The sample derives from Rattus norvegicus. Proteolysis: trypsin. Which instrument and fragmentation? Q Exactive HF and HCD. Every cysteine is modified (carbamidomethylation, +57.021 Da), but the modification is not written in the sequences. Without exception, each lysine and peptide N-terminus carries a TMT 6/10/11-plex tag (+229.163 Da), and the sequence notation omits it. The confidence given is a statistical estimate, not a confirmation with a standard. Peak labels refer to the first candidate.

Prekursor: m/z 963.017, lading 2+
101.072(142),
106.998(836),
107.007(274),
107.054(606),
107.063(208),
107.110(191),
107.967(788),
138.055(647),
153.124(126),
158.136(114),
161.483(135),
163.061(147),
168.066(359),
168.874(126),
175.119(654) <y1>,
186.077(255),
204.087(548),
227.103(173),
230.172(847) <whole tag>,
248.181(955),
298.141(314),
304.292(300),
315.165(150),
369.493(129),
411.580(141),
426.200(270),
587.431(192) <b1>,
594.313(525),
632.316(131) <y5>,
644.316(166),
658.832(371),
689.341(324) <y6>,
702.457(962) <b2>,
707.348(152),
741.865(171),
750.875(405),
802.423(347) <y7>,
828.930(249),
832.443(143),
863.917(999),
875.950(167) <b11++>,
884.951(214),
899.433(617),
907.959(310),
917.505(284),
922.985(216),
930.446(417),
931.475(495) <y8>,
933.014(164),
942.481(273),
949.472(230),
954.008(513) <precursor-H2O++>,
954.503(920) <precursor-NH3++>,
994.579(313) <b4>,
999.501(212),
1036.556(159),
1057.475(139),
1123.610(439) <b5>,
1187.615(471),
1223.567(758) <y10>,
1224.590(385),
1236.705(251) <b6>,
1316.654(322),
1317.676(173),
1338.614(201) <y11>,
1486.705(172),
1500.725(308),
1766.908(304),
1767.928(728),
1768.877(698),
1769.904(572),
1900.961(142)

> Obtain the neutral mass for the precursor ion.
1924.019 Da, i.e. (m/z − 1.00728) × 2.

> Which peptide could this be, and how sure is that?
KDYEEIGPSICR
ID confidence: 0.99

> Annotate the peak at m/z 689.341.
The peak at m/z 689.341 is the ion y6, which here means the last 6 residues (GPSICR), charge 1+.

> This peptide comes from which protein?
Actin-related protein 3 (Actr3, Q4V7C7), residues 398 to 409 (not unique: other genes encoding it, 1).